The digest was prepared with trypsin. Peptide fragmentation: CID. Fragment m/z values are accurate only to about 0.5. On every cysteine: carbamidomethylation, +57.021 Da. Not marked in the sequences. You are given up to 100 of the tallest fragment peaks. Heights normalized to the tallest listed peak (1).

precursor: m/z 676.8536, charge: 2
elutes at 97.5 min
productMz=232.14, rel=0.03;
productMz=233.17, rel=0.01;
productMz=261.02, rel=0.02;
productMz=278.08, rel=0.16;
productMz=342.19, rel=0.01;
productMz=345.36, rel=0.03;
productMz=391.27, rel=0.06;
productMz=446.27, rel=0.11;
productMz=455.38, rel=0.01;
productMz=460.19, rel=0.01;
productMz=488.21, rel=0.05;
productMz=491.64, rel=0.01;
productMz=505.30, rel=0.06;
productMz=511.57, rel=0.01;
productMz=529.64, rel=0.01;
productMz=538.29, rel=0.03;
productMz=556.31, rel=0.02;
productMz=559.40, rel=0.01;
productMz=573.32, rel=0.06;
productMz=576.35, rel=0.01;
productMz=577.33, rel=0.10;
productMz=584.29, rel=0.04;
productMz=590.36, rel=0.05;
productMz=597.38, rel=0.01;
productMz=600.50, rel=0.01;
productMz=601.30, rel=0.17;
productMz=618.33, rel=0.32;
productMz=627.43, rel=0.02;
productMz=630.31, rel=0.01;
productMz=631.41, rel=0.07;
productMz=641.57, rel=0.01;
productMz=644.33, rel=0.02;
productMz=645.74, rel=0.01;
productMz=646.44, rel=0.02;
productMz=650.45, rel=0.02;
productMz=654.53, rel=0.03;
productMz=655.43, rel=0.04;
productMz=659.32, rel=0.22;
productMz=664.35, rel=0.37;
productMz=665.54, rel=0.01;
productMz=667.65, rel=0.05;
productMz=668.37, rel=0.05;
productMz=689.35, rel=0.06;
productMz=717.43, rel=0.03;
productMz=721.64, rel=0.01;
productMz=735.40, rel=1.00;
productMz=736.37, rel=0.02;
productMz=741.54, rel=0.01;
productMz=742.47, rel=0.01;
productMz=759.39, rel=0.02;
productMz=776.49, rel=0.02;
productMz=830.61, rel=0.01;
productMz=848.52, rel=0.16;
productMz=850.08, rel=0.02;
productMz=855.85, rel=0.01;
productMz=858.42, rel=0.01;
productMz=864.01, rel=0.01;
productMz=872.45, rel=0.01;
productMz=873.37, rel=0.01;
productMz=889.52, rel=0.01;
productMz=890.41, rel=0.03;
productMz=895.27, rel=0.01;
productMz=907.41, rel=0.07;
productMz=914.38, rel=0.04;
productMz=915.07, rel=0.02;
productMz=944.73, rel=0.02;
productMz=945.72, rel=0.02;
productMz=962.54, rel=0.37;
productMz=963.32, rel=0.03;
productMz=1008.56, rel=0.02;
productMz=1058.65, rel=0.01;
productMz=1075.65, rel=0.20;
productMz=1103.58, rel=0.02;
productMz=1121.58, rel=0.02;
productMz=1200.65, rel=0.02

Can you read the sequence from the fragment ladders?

The uncharged mass of the precursor at m/z 676.8536 (2+) is 1351.693 Da.

y ladder as read from the C-terminus, with water plus a proton (19.018) as the base:
y2 232.14: +213.12 = tentatively G + R, or N + V, order unknown
y3 345.36: +113.22 = L/I
y4 446.27: +100.91 = T
y5 577.33: +131.06 = M
y6 664.35: +87.02 = S
y7 735.40: +71.05 = A
y8 848.52: +113.12 = L/I
y9 962.54: +114.02 = N
y10 1075.65: +113.11 = L/I
MH+ exceeds the last y ion by 277.05, corresponding to tentatively N + Y, order unknown

With a proton (1.007) as the starting point, the b ladder from the N-terminus reads:
b2 278.08: +277.07 = tentatively N + Y, order unknown
b3 391.27: +113.19 = L/I
b4 505.30: +114.03 = N
b5 618.33: +113.03 = L/I
b6 689.35: +71.02 = A
b7 776.49: +87.14 = S
b8 907.41: +130.92 = M
b10 1121.58: +214.17 = tentatively D + V, or L/I + T, order unknown
What is left from the last b ion to MH+ less water: 213.11 = tentatively G + R, or N + V, order unknown

From these steps alone: <277.07>LNLASMTL<213.12>. L is written for L/I.

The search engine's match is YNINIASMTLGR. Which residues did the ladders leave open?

277.07: YN, 277.106 by calculation
213.12: GR, 213.123 by calculation
Calculated mass 1351.692 Da; observed 1351.693 Da.

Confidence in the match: 99%
Peak assignments: 232.14 (y2 +GR); 345.36 (y3 +L); 446.27 (y4 +T); 577.33 (y5 +M); 664.35 (y6 +S); 735.40 (y7 +A); 848.52 (y8 +I); 962.54 (y9 +N); 1075.65 (y10 +I); 538.29 (y10++); 278.08 (b2 +YN); 391.27 (b3 +I); 505.30 (b4 +N); 618.33 (b5 +I); 689.35 (b6 +A); 776.49 (b7 +S); 907.41 (b8 +M); 1121.58 (b10 +TL); 717.43 (y7-H2O); 488.21 (b4-NH3); 601.30 (b5-NH3); 759.39 (b7-NH3); 890.41 (b8-NH3); 1103.58 (b10-H2O); 590.36 (a5); 665.54 (y6 isotope); 736.37 (y7 isotope)